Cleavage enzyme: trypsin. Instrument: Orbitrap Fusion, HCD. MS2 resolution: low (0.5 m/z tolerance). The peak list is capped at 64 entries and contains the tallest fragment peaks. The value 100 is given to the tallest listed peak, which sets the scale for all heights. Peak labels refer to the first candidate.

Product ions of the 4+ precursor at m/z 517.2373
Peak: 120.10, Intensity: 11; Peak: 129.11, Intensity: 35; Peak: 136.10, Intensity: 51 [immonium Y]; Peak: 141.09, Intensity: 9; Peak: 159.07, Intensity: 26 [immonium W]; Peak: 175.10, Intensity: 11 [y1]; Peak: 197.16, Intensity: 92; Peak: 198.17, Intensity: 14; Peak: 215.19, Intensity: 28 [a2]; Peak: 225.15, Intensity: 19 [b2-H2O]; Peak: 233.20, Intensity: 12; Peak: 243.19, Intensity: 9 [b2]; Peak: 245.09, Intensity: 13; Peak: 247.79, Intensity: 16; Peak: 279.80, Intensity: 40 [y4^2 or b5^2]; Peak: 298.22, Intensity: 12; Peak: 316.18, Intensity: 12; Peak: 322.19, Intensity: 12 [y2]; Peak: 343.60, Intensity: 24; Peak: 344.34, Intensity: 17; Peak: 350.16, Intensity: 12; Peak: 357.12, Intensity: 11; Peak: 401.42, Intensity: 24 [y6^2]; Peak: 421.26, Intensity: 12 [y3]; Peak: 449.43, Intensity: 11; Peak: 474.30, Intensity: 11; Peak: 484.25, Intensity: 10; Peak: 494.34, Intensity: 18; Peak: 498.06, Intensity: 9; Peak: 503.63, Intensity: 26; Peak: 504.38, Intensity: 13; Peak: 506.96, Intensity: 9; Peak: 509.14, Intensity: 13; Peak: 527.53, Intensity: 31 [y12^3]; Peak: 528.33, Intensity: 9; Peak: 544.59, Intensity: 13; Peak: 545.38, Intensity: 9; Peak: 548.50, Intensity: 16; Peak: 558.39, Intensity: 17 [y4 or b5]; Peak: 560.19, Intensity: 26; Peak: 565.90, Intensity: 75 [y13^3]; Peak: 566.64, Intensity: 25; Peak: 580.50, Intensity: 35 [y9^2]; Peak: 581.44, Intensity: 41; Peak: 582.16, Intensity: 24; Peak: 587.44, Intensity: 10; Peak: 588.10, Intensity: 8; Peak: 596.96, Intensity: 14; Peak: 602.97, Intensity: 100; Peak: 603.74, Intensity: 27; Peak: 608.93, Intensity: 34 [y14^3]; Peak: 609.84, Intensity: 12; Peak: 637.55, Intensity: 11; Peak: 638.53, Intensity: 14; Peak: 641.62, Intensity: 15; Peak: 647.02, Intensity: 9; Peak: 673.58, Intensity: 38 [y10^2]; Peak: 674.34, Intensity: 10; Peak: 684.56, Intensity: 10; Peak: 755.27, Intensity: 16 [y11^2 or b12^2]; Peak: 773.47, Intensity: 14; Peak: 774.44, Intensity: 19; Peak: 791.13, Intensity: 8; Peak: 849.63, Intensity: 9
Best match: ELEDAYWKDDDKHVM(+15.99)R
Assignment confidence: 0.99
Molecular formula: C89H132N24O31S | Calculated mass: 2064.9211 Da | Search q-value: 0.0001 | From protein: Coiled-coil domain-containing protein 124 (CCDC124, Q96CT7) | Measured neutral mass: 2064.920 Da